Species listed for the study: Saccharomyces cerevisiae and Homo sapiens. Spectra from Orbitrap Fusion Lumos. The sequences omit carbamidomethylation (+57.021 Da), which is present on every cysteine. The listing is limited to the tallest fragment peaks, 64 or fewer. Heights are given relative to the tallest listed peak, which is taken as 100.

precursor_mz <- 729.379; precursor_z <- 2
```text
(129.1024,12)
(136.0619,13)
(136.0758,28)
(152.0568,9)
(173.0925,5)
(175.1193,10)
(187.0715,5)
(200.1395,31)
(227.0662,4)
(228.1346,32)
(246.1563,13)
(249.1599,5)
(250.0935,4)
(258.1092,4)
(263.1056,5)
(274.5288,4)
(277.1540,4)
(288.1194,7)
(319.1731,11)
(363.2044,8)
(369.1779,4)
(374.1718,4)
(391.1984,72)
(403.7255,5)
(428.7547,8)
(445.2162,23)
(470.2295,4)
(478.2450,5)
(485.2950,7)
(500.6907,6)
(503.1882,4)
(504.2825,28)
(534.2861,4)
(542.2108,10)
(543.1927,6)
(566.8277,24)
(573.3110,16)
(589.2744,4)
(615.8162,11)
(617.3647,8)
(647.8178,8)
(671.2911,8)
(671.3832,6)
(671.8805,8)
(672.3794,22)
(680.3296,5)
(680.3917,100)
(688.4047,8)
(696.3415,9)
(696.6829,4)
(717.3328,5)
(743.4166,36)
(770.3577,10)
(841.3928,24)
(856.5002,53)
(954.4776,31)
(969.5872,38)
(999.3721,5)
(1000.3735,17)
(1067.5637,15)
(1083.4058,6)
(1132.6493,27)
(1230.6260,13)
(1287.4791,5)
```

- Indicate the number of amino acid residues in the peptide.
  Residue count: 13.

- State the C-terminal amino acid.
  R (arginine).

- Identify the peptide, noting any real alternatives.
  NLYIIAVKGS[+79.9663]GSR, 90% or NLYIIAVKGSGS[+79.9663]R, 10%

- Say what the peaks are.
  175.1193 is y1+, 319.1731 is y3+, 543.1927 is y5+, 671.2911 is y6+, 770.3577 is y7+, 841.3928 is y8+, 954.4776 is y9+, 1067.5637 is y10+, 534.2861 is y10++, 1230.6260 is y11+, 615.8162 is y11++, 228.1346 is b2+, 391.1984 is b3+, 504.2825 is b4+, 617.3647 is b5+, 688.4047 is b6+, 445.2162 is y5-H3PO4+, 573.3110 is y6-H3PO4+, 743.4166 is y8-H3PO4+, 856.5002 is y9-H3PO4+, 428.7547 is y9-H3PO4++, 969.5872 is y10-H3PO4+, 485.2950 is y10-H3PO4++, 1132.6493 is y11-H3PO4+, 566.8277 is y11-H3PO4++, 374.1718 is b3-NH3+, 671.3832 is b6-NH3+, 200.1395 is a2+, 363.2044 is a3+, 680.3917 is precursor-H3PO4++, 249.1599 is LY-CO internal, 277.1540 is LY internal, 136.0758 is imm(Y)

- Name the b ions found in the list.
  b2, b3, b4, b5 and b6.

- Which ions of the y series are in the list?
  y1, y3, y5, y6, y7, y8, y9, y10 and y11.

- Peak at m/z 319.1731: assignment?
  m/z 319.1731 is labelled y3+, which refers to the last 3 residues (GSR), charge 1+.

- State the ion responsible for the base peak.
  Assignment for m/z 680.3917: precursor-H3PO4++, i.e. the whole peptide after loss of phosphoric acid.